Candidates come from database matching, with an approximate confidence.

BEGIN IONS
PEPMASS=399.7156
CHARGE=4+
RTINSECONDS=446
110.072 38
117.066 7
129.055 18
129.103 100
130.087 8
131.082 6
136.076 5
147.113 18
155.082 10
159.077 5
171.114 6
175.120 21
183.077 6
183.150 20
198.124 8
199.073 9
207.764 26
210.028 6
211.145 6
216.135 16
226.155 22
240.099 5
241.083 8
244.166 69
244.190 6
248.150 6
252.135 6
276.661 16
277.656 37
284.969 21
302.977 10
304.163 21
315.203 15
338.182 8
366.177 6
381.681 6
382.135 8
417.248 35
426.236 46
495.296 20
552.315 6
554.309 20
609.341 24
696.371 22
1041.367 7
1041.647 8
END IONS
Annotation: {"129.103": "y1-H2O", "130.087": "y1-NH3", "147.113": "y1", "211.145": "b2-NH3", "226.155": "y2-H2O", "244.166": "y2", "248.150": "y5++", "252.135": "int(PT[Dehydrated]A)", "276.661": "y6++", "315.203": "b3", "495.296": "y5", "552.315": "y6", "609.341": "y7", "696.371": "y8"}
Proposed peptide: KVSKQEEASGGPT[Dehydrated]APK
Match confidence: 0.40
Neutral mass: 1594.833 Da

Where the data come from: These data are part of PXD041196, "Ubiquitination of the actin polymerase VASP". Sampled organism(s): Homo sapiens. Myc-VASP immunoprecipitated from HEK293 cells, SDS-PAGE band excised, reduced, alkylated, in-gel digested with ArgC or trypsin, C18 desalted; Easy nLC 1200 with PepMap C18, 45 min gradient, Q Exactive HF DDA top15 HCD. Experimental condition: strain: HEK293; material: immunoprecipitated Myc-VASP gel band; genotype: overexpression of Myc-tagged human VASP; treatment: MG-132; dose: 10 µM; time: 1 h; extract: Myc immunoprecipitation. Proteolysis: trypsin. Precursors were fragmented using HCD; instrument: Q Exactive HF.